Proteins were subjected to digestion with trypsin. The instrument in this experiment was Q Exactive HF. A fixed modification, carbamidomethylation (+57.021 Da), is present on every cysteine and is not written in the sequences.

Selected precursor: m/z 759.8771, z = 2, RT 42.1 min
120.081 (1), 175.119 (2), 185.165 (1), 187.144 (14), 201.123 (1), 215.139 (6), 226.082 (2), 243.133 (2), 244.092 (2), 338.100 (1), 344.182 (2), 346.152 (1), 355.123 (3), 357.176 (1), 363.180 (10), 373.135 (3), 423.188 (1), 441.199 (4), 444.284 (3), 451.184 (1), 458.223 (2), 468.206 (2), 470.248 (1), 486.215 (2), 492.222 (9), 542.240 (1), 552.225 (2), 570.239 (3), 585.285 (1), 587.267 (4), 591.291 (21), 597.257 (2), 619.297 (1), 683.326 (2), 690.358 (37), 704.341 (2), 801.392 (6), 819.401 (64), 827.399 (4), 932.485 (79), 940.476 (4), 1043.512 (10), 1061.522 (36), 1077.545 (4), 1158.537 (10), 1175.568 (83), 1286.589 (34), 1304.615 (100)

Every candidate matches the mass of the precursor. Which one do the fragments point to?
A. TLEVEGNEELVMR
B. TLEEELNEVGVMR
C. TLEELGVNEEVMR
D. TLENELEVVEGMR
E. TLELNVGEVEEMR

Candidate D, TLENELEVVEGMR. Ion types: b and y; matched: 5 for A, 6 for B, 5 for C, 14 for D and 5 for E.

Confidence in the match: 99%
Fragment ions:
| m/z | ion |
|---|---|
| 175.119 | y1+ |
| 363.180 | y3+ |
| 492.222 | y4+ |
| 591.291 | y5+ |
| 690.358 | y6+ |
| 819.401 | y7+ |
| 932.485 | y8+ |
| 1061.522 | y9+ |
| 1175.568 | y10+ |
| 1304.615 | y11+ |
| 215.139 | b2+ |
| 344.182 | b3+ |
| 458.223 | b4+ |
| 587.267 | b5+ |
| 346.152 | y3-NH3+ |
| 801.392 | y7-H2O+ |
| 1043.512 | y9-H2O+ |
| 1158.537 | y10-NH3+ |
| 441.199 | b4-NH3+ |
| 570.239 | b5-NH3+ |
| 683.326 | b6-NH3+ |
| 187.144 | a2+ |
| 226.082 | int(EN-H2O) |
| 243.133 | int(LE) |
| 244.092 | int(EN) |
| 355.123 | int(ENE-H2O) |
| 357.176 | int(LEN) |
| 373.135 | int(ENE) |
| 486.215 | int(LENE) |